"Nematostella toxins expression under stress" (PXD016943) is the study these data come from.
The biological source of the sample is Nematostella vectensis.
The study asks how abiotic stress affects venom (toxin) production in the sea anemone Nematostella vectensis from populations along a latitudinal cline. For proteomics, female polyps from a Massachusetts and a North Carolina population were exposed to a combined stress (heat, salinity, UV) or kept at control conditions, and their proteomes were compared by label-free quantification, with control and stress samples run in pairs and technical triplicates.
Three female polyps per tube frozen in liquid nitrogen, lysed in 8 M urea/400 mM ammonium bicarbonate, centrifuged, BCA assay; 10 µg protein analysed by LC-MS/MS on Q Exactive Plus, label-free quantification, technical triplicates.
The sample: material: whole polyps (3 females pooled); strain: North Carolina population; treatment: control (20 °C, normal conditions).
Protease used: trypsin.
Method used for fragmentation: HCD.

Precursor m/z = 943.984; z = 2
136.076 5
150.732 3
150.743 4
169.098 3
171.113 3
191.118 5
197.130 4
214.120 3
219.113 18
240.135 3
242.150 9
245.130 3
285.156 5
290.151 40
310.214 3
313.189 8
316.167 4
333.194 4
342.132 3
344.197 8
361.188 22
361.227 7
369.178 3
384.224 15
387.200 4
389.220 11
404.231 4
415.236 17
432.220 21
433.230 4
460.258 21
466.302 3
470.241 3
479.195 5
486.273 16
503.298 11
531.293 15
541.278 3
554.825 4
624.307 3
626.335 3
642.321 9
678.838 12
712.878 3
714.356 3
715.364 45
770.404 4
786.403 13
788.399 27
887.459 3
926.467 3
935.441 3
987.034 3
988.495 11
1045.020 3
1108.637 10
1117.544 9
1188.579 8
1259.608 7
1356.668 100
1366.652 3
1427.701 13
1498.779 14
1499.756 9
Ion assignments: y7 = 715.364, y8 = 786.403, y9 = 887.459, y10 = 988.495, y11 = 1117.544, y12 = 1188.579, y13 = 1259.608, y14 = 1356.668, y14^2 = 678.838, y15 = 1427.701, y15^2 = 714.356, b2 = 219.113, b3 = 290.151, b4 = 389.220, b5 = 460.258, b6 = 531.293, a2 = 191.118, a4 = 361.227, a6 = 503.298, internal-AP = 169.098, internal-AV = 171.113, internal-AAA = 214.120, internal-AAP = 240.135, internal-AVA = 242.150, internal-AVAA = 313.189, internal-PAAE = 369.178
Best hit: AFAVAAPAAETTAPAAAEEK
Confidence: 99%
Elemental formula: C83H131N21O29 | From protein: 60S acidic ribosomal protein P0 (NEMVEDRAFT_v1g237425, A7SQ36) | Taxon: Nematostella vectensis | Precursor neutral mass: 1885.953 Da | Peptide ends: one end was not made by the enzyme | Order taken from the database: A1-F2, P14-K20